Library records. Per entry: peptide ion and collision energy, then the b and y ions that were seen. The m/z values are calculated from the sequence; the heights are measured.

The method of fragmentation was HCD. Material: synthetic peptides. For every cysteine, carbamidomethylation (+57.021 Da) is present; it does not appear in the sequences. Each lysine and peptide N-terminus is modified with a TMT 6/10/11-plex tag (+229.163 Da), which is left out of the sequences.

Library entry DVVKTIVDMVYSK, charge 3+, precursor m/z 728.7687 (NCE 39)
345.197 11 b1
376.276 13 y1
444.266 7 b2
450.800 9 b4^2+
463.308 21 y2
501.323 25 b5^2+
543.334 6 b3
557.865 36 b6^2+
607.400 23 b7^2+
626.371 38 y3
664.913 100 b8^2+
725.440 14 y4
730.433 34 b9^2+
779.968 21 b10^2+
821.486 4 y10^2+
856.480 22 y5
861.499 5 b11^2+
871.020 4 y11^2+
900.592 1 b4
905.015 2 b12^2+
920.555 6 y12^2+
971.507 13 y6
1070.575 11 y7
1183.659 2 y8
1284.707 3 y9
1328.819 2 b8
1459.859 1 b9

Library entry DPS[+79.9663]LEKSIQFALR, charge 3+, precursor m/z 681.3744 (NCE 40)
175.119 41 y1
288.203 3 y2
345.197 100 b1
359.240 4 y3
442.250 2 b2
506.309 5 y4
596.374 13 y8^2+
604.820 1 b6^2+
634.367 6 y5
660.896 3 y9^2+
717.438 10 y10^2+
747.451 3 y6
768.907 1 b9^2+
834.483 5 y7
1191.741 1 y8

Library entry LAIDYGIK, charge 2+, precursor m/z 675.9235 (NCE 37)
343.254 100 b1
376.276 100 y1
414.291 79 b2
489.360 21 y2
527.375 23 b3
546.381 39 y3
642.402 95 b4
709.445 93 y4
805.466 19 b5
824.472 47 y5
862.487 32 b6
937.556 22 y6
975.571 18 b7
1008.593 47 y7

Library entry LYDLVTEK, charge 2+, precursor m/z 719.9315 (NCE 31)
343.254 31 b1
376.276 19 y1
505.318 8 y2
506.318 24 b2
606.366 30 y3
621.345 100 b3
705.434 16 y4
734.429 18 b4
818.518 40 y5
833.497 21 b5
933.545 16 y6
934.545 20 b6
1063.587 9 b7
1096.609 35 y7

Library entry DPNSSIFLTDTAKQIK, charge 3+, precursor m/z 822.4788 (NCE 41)
345.197 100 b1
376.276 54 y1
442.250 3 b2
487.842 5 y4^2+
489.360 22 y2
523.360 5 y5^2+
556.293 10 b3
573.884 25 y6^2+
617.418 21 y3
631.398 6 y7^2+
643.325 14 b4
681.922 7 y8^2+
730.357 33 b5
738.464 5 y9^2+
811.998 6 y10^2+
843.441 22 b6
925.009 4 b13^2+
974.676 4 y4
1103.593 4 b8
1146.761 7 y6
1319.668 5 b10
1362.836 3 y8

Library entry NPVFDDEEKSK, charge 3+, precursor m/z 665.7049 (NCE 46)
344.213 100 b1
376.276 22 y1
410.786 6 y3^2+
441.266 22 b2
463.308 30 y2
475.308 5 y4^2+
539.829 9 y5^2+
540.334 21 b3
597.343 6 y6^2+
654.856 2 y7^2+
687.403 4 b4
728.390 4 y8^2+
777.924 1 y9^2+
802.430 7 b5
820.566 4 y3
826.451 3 y10^2+
917.457 7 b6
949.608 2 y4
1046.499 2 b7
1078.651 2 y5
1175.542 2 b8
1193.678 2 y6
1308.705 2 y7
1455.773 2 y8

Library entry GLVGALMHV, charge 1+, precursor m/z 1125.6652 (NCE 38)
255.145 28 y2
287.192 20 b1
386.186 7 y3
400.276 52 b2
499.270 1 y4
499.344 30 b3
556.366 60 b4
570.307 2 y5
627.403 100 b5
726.397 1 y7
740.487 68 b6
871.527 24 b7
1008.586 3 b8

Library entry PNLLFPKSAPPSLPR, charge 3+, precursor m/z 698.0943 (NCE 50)
175.119 51 y1
272.172 44 y2
327.223 2 b1
385.256 10 y3
441.266 100 b2
472.288 6 y4
554.350 95 b3
569.341 16 y5
634.910 7 b7^2+
639.890 3 y10^2+
666.393 43 y6
667.434 64 b4
678.426 9 b8^2+
713.945 3 b9^2+
737.430 13 y7
814.502 26 b5
824.462 14 y8
1181.720 3 y9
1278.773 10 y10
1425.842 3 y11
1538.926 1 y12

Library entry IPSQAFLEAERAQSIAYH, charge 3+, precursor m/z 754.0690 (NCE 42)
156.077 100 y1
319.140 12 y2
343.254 46 b1
390.177 4 y3
503.261 2 y4
527.339 3 b3
655.398 8 b4
726.435 11 b5
835.957 1 b13^2+
873.503 5 b6
879.473 4 b14^2+
936.015 2 b15^2+
945.490 1 y8
971.533 1 b16^2+
986.587 2 b7
1115.630 2 b8
1145.570 1 y10
1387.696 3 y12

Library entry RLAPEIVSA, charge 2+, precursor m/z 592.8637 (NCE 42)
177.087 19 y2
276.155 1 y3
334.226 5 b4^2+
386.271 5 b1
398.748 100 b5^2+
455.290 22 b6^2+
499.355 2 b2
504.824 7 b7^2+
548.340 2 b8^2+
570.393 4 b3
796.488 54 b5
909.572 12 b6

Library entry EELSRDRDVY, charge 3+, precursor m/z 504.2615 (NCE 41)
182.081 27 y1
281.150 2 y2
359.213 41 b1
422.740 9 b5^2+
455.723 2 y7^2+
480.253 24 b6^2+
488.255 100 b2
512.265 11 y8^2+
552.278 18 y4
558.304 4 b7^2+
576.786 10 y9^2+
601.339 24 b3
667.305 17 y5
688.371 9 b4
823.406 2 y6
959.500 2 b6

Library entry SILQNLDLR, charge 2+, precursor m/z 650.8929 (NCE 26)
175.119 6 y1
288.203 100 y2
317.202 3 b1
430.286 4 b2
543.370 4 b3
630.357 1 y5
671.429 4 b4
785.472 3 b5
871.500 3 y7
898.556 2 b6
984.584 2 y8
1013.583 61 b7
1126.667 2 b8

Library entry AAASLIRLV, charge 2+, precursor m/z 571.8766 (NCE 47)
118.086 2 y1
231.170 12 y2
301.207 28 b1
372.244 27 b2
387.271 9 y3
443.282 40 b3
456.795 11 b7^2+
530.314 100 b4
613.440 2 y5
643.398 51 b5
700.472 4 y6
756.482 11 b6
771.509 4 y7
842.546 8 y8

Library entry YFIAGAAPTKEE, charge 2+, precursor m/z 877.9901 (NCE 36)
393.234 83 b1
540.302 100 b2
634.361 18 y3
653.386 56 b3
724.423 33 b4
735.409 5 y4
739.942 9 b10^2+
781.445 29 b5
804.464 11 b11^2+
832.461 97 y5
852.482 37 b6
903.498 29 y6
923.519 41 b7
974.536 16 y7
1031.557 35 y8
1102.594 38 y9
1215.678 12 y10
1362.747 12 y11